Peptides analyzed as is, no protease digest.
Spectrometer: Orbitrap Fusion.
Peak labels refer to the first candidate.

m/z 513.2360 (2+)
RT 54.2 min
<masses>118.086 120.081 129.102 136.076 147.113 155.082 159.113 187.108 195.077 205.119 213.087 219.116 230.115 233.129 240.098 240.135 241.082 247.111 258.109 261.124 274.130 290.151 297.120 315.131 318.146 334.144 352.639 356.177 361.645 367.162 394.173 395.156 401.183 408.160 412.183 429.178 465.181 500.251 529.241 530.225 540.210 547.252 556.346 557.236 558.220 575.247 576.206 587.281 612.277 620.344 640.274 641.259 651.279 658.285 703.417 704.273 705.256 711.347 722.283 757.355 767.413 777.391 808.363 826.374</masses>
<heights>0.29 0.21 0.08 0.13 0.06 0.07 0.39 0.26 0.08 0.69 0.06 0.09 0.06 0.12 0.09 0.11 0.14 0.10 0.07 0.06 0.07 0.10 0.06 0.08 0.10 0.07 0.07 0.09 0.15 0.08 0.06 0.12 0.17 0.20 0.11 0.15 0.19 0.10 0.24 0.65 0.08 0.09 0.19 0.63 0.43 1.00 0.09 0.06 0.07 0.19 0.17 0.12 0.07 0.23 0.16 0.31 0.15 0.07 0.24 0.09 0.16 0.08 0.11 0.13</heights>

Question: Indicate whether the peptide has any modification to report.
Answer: Yes. What should be reported: oxidation on M6.

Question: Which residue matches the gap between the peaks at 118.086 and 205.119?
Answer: They sit 87.033 apart, and that matches serine (S) (residue mass 87.032).

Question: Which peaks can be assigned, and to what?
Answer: 118.086 [y1 +V] | 205.119 [y2 +S] | 258.109 [b2 +QE] | 315.131 [b3 +G] | 412.183 [b4 +P] | 575.247 [b5 +Y] | 722.283 [b6 +M[Oxidation]] | 187.108 [y2-H2O] | 240.098 [b2-H2O] | 241.082 [b2-NH3] | 297.120 [b3-H2O] | 394.173 [b4-H2O] | 395.156 [b4-NH3] | 557.236 [b5-H2O] | 558.220 [b5-NH3] | 658.285 [b6-CH4SO] | 704.273 [b6-H2O] | 705.256 [b6-NH3] | 757.355 [b7-CH4SO] | 230.115 [a2] | 547.252 [a5] | 155.082 [int GP] | 219.116 [int M[Oxidation]V-CO] | 233.129 [int PY-CO] | 247.111 [int M[Oxidation]V] | 261.124 [int PY] | 318.146 [int GPY] | 334.144 [int M[Oxidation]VS] | 408.160 [int PYM[Oxidation]] | 465.181 [int GPYM[Oxidation]] | 136.076 [Imm-Y]

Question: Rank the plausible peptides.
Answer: QEGPYM[Oxidation]VSV (confidence 99%)

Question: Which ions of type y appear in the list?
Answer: y1 and y2.